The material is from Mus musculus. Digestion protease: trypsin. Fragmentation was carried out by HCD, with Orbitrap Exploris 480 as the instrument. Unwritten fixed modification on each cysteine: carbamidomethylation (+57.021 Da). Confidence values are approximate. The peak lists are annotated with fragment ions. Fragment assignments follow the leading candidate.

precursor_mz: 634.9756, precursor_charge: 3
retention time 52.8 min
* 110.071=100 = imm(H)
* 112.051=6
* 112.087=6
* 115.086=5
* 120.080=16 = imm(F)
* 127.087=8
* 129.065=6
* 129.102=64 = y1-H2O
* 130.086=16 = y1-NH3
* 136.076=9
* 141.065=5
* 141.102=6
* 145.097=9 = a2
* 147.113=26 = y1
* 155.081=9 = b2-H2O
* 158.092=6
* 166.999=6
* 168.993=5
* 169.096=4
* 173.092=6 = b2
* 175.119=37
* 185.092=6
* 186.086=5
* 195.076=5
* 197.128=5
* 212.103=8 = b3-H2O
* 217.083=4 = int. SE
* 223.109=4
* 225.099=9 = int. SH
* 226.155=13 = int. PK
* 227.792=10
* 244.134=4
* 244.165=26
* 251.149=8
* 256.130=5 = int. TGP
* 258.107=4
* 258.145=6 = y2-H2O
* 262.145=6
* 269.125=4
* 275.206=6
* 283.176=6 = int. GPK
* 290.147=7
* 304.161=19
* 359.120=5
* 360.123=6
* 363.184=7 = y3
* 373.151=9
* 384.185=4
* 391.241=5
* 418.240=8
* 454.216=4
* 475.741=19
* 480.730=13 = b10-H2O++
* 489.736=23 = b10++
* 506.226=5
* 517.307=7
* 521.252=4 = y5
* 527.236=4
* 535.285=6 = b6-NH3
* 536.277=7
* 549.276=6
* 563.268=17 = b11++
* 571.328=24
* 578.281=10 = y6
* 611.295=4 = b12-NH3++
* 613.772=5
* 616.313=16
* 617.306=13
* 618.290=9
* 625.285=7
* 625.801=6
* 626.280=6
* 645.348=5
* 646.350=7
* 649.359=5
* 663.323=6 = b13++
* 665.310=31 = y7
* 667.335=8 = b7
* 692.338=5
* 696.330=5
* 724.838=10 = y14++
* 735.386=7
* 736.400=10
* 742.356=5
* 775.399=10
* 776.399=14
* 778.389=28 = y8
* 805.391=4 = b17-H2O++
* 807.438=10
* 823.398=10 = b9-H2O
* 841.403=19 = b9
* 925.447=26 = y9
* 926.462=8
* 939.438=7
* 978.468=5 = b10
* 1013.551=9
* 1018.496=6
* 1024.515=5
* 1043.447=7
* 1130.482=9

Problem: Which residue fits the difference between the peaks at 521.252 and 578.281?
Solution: Measured gap 57.029 versus residue mass 57.021: a match to glycine (G).

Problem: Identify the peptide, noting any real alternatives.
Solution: ATGPKPDSSHFISGSASEK (prob. 99%)